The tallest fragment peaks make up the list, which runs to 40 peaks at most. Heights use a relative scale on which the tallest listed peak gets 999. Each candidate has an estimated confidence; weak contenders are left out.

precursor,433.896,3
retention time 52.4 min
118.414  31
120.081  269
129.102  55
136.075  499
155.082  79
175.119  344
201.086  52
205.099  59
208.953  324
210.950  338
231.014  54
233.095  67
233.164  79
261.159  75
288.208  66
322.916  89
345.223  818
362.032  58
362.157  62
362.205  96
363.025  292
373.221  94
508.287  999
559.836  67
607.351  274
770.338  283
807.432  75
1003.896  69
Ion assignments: 508.287 -> y4; 345.223 -> y3; 136.075 -> immonium Y; 175.119 -> y1; 607.351 -> y5; 120.081 -> immonium F; 362.205 -> b3; 233.164 -> a2; 807.432 -> y7; 261.159 -> b2; 233.095 -> int. TM; 205.099 -> int. TM-28; 201.086 -> int. AE
Match: IFTMAEVYGIR (confident)
Modified residues: none | Explained intensity: 65% | Bond coverage: 7 of 10 | Order not fixed by the main ion series: I1-F2, A5-E6, G9-I10

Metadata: The sample analysed here came from Homo sapiens. enzyme=trypsin. Fragmentation was done with HCD.